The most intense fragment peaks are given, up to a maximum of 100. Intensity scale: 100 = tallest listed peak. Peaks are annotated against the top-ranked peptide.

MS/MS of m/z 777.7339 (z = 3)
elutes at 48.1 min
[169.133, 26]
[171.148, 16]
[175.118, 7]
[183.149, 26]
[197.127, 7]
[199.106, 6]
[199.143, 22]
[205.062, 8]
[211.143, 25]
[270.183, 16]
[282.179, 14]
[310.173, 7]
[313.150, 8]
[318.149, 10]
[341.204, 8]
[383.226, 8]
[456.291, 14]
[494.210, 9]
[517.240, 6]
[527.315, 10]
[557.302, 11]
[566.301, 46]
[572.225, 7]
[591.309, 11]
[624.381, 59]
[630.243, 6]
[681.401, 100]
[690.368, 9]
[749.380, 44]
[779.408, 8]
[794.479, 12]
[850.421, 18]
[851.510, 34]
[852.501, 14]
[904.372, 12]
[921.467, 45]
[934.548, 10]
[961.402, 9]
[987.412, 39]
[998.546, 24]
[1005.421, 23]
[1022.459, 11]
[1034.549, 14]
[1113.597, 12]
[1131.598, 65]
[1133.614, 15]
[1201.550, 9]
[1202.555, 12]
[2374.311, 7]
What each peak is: 681.401 [y7], 624.381 [y6], 851.510 [y9], 998.546 [y10], 199.143 [b2], 171.148 [a2], 270.183 [b3], 456.291 [y4], 282.179 [int(PAI)], 794.479 [y8], 1202.555 [b12-H2O], 1022.459 [b10], 591.309 [b6], 318.149 [int(IM[Oxidation]G)], 934.548 [y10-CH4SO], 341.204 [y7^2], 175.118 [y1]
Rank 1: VVAYSAVGC[Carbamidomethyl]DPTIM[Oxidation]GIGPAPAIR
Certainty: very strong, 99%
PTMs: carbamidomethylation on C9 and oxidation on M14 | Calculated monoisotopic mass: 2330.1763 Da | Bonds covered: 11 of 22 | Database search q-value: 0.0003 | Protein match: 3-ketoacyl-CoA thiolase, mitochondrial (acaa-2, O45552) | Protein's organism: Caenorhabditis elegans | Neutral mass: 2330.180 Da | Order taken from the database: Y4-A6, V7-D10, P11-I13, P18-A19, P20-I22

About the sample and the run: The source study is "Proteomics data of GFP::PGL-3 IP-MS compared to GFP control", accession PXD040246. In terms of species, the sample is from Caenorhabditis elegans. Sample conditions: material: embryos; treatment: heat stress (26 °C); extract: GFP-Trap immunoprecipitation. Digestion of the proteins employed trypsin. The instrument in this experiment was Orbitrap Exploris 480; ions were fragmented by HCD.